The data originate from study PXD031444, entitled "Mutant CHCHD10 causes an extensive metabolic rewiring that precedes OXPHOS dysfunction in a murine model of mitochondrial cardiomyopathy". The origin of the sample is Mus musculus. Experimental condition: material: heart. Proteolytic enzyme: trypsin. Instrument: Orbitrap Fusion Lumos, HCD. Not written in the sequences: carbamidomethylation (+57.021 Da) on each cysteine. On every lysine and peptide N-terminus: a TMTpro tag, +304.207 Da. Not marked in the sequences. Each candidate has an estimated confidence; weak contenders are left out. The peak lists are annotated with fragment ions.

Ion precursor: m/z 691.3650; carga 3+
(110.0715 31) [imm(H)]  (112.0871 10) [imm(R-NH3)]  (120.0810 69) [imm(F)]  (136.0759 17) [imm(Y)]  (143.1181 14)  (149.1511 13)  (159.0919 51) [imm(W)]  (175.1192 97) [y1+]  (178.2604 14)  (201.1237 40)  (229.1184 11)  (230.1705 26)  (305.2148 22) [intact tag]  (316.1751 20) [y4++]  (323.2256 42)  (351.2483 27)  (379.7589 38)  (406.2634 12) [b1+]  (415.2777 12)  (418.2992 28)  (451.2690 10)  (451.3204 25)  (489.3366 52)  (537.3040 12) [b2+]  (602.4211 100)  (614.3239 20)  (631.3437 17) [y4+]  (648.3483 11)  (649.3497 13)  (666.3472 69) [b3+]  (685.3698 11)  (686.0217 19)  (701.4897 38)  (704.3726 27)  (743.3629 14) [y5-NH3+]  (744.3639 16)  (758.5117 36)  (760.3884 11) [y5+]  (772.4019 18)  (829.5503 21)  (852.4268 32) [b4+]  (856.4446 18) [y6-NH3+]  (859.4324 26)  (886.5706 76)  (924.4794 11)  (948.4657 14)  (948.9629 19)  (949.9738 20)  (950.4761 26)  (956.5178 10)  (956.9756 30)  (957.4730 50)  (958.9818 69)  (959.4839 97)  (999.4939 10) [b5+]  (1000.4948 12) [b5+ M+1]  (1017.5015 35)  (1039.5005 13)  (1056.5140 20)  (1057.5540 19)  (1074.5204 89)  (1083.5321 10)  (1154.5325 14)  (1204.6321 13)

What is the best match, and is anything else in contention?
TMEWFTVLEHYRR
Match probability: 99%